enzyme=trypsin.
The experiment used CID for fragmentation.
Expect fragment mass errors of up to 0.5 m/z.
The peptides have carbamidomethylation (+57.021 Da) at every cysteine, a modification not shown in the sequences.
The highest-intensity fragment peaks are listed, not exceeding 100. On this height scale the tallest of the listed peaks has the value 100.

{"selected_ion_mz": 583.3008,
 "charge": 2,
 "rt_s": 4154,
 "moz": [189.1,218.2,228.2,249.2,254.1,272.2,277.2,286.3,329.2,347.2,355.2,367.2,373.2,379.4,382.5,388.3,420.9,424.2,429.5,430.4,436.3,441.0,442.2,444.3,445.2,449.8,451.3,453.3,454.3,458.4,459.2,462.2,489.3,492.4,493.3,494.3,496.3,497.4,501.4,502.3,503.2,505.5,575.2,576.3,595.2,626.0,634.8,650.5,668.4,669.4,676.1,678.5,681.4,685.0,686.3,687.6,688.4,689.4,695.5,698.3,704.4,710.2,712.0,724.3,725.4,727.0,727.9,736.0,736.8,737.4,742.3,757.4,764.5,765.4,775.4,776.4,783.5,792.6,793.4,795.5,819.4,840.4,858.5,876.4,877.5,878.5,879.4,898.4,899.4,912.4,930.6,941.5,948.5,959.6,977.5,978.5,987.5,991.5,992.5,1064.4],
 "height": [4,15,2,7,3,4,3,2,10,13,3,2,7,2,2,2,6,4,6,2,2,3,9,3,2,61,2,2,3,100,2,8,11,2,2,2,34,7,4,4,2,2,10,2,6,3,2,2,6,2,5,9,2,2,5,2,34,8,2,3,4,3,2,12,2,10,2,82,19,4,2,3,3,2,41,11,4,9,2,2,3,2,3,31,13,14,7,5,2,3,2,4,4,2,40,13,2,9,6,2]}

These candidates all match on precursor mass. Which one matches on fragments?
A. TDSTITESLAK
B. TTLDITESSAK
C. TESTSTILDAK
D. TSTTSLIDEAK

Final answer: D, TSTTSLIDEAK. Count of matched b and y ions: 3 for A, 3 for B, 3 for C and 15 for D.

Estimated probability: 0.99
Peak annotations:
- b_2, 189.1
- y_2, 218.2
- y_3-H2O, 329.2
- y_3, 347.2
- b_4-H2O, 373.2
- y_4, 462.2
- y_9 2+, 489.3
- y_5, 575.2
- y_5 M+1, 576.3
- b_7-H2O, 686.3
- y_6, 688.4
- y_6 M+1, 689.4
- b_7, 704.4
- y_7-H2O, 757.4
- y_7, 775.4
- y_7 M+1, 776.4
- b_8, 819.4
- y_8-H2O, 858.5
- y_8, 876.4
- y_8 M+1, 877.5
- b_9, 948.5
- y_9-H2O, 959.6
- y_9, 977.5
- y_9 M+1, 978.5
- a_10, 991.5